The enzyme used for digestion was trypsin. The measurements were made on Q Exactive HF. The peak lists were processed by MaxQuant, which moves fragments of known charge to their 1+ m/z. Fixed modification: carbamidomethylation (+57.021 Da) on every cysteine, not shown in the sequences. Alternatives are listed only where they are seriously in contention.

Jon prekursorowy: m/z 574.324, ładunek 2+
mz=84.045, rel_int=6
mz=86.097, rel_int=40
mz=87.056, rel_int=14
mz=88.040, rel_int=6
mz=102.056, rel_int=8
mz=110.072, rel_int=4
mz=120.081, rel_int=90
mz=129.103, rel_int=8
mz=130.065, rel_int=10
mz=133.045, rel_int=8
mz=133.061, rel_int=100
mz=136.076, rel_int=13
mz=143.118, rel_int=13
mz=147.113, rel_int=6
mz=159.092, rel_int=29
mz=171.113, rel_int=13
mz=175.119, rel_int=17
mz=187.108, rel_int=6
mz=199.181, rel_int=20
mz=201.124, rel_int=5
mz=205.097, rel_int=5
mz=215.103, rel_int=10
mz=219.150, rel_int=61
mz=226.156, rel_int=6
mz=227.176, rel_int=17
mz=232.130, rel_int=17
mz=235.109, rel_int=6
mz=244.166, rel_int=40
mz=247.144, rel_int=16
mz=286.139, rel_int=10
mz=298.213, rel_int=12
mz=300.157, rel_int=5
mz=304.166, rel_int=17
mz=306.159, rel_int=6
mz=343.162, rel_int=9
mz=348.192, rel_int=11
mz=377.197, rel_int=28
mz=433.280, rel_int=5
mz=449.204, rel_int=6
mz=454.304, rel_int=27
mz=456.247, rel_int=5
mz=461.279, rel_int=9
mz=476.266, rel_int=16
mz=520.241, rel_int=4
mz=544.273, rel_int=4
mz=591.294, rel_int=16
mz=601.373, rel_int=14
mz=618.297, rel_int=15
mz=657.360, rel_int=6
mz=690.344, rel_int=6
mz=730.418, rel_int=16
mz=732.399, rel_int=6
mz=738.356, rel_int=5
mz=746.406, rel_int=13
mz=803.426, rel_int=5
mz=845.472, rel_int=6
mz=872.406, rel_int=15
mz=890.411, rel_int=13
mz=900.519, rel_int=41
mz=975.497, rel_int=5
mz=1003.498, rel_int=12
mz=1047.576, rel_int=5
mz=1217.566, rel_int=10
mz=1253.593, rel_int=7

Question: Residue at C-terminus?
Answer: Asparagine (N).

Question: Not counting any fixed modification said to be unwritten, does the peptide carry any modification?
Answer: No, none.

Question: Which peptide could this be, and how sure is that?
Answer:
* LLAYLGDVAVN [high]

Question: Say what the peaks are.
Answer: 133.06 -> y1, 232.13 -> y2, 227.18 -> b2, 298.21 -> b3, 461.28 -> b4, 746.41 -> b7, 845.47 -> b8, 215.10 -> y2-NH3, 286.14 -> y3-NH3, 199.18 -> a2, 433.28 -> a4, 343.16 -> int. GDVA, 348.19 -> int. LAY, 449.20 -> int. YLGD, 86.10 -> imm. L/I, 87.06 -> imm. N, 88.04 -> imm. D, 136.08 -> imm. Y

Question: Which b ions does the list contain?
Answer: b2, b3, b4, b7 and b8.

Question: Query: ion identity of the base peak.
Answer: The signal at m/z 133.061 is annotated y1: the last residue (N), charge 1+.